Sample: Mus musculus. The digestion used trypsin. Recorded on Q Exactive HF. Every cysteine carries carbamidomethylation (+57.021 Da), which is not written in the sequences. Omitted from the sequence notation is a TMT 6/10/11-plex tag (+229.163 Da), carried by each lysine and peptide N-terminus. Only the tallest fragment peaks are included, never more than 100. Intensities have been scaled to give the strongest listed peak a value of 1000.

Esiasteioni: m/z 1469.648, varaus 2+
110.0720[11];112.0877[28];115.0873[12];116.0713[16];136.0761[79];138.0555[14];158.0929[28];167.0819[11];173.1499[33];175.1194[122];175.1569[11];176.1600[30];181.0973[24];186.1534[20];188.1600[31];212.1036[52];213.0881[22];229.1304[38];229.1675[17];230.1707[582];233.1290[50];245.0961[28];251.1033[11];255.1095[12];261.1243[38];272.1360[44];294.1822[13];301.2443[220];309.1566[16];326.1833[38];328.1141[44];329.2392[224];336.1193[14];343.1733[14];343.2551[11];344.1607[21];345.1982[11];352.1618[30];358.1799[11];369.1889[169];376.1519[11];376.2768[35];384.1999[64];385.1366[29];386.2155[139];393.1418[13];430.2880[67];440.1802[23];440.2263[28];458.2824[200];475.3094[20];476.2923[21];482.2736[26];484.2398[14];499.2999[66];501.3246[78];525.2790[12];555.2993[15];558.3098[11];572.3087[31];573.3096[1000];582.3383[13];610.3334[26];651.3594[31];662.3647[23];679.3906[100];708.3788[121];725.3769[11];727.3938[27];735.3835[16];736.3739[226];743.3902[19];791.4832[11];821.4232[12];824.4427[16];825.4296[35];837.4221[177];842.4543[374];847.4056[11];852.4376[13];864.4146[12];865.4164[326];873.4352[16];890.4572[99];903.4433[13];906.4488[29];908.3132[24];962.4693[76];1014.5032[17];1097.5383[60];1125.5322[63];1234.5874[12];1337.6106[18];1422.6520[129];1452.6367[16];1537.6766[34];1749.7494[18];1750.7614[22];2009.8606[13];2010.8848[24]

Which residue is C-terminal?
Residue: arginine (R).

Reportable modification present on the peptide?
Yes. On the peptide: oxidation on M12.

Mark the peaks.
y1+ (175.12), y3+ (386.22), y4+ (499.30), y6+ (727.39), y7+ (890.46), b1+ (329.24), b2+ (458.28), b3+ (573.31), b4+ (736.37), b5+ (865.42), b6+ (962.47), b7+ (1125.53), b9+ (1337.61), b10+ (1452.64), y1-NH3+ (158.09), y2-NH3+ (272.14), y3-NH3+ (369.19), y4-NH3+ (482.27), y7-NH3+ (873.44), y13-CH4SO+ (1422.65), y14-CH4SO+ (1537.68), y16-CH4SO+ (1749.75), b3-H2O+ (555.30), b5-H2O+ (847.41), a1+ (301.24), a2+ (430.29), a4+ (708.38), a5+ (837.42), a7+ (1097.54), internal PN (212.10), internal PD (213.09), internal PY-CO (233.13), internal PY (261.12), internal PDD (328.11), internal YGD (336.12), internal PYP (358.18), internal YPD (376.15), internal PDDG (385.14), internal GYGD (393.14), imm. R-NH3 (112.09), imm. Y (136.08), tag ion (230.17), y16-CH4SO+ iso1 (1750.76)

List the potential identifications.
VEDYEPYPDDGM[+15.9949]GYGDYPMLPNR
How sure: strong, 95%

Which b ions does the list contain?
b1, b2, b3, b4, b5, b6, b7, b9 and b10.